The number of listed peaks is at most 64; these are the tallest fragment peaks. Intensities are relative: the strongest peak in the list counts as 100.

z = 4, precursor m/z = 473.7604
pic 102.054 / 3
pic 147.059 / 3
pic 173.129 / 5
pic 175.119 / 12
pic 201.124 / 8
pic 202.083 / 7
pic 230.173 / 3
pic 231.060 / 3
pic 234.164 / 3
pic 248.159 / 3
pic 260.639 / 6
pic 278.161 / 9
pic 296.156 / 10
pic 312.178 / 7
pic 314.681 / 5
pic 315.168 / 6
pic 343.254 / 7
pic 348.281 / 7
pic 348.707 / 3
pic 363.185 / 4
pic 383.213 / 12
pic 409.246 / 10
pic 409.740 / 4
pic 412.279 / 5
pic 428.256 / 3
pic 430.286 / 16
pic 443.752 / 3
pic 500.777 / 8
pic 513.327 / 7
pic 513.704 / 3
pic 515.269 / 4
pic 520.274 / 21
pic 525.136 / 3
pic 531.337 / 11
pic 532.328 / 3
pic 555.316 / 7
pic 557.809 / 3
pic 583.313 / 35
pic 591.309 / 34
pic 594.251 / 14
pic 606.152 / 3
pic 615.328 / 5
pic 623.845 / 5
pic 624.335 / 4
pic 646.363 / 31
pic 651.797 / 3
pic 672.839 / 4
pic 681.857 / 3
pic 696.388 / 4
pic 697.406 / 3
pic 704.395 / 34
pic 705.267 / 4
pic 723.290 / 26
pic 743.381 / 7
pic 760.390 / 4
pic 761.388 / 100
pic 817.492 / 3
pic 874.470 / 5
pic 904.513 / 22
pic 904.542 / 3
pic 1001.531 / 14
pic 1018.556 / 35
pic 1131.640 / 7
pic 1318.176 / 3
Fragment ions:
175.119 → y(1)
312.178 → y(2)
383.213 → y(3)
520.274 → y(4)
260.639 → y(4)++
591.309 → y(5)
296.156 → y(5)++
704.395 → y(6)
409.246 → y(7)++
904.513 → y(8)
1018.556 → y(9)
1131.640 → y(10)
343.254 → b(1)
430.286 → b(2)
531.337 → b(3)
646.363 → b(4)
761.388 → b(5)
874.470 → b(6)
443.752 → y(8)-H2O++
1001.531 → y(9)-NH3
500.777 → y(9)-H2O++
557.809 → y(10)-NH3++
615.328 → y(11)-NH3++
672.839 → y(12)-NH3++
412.279 → b(2)-H2O
513.327 → b(3)-H2O
743.381 → b(5)-H2O
173.129 → int. SL-CO
201.124 → int. SL
202.083 → int. NS
231.060 → int. DD
315.168 → int. LNS
Rank 1: [+229.1629]-LSTDDLNSLIAHAHR, 99%
Mods: a TMT 6/10/11-plex tag on the N-terminus
Elemental formula: C78[13C]4H135N24[15N]O26
Error: +0.5 ppm
Share of listed intensity explained: 71%
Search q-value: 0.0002
Neutral mass: 1891.012 Da

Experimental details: The origin of the sample is Mus musculus. Sample details: material: brain myelin; mixed conditions: wild type and FA2H knockout at 6, 13 and 17 months. The proteins underwent trypsin digestion. Tandem mass spectra were obtained on LTQ Orbitrap Velos. Processing: isotope clusters collapsed and converted to charge 1; other peaks left as measured.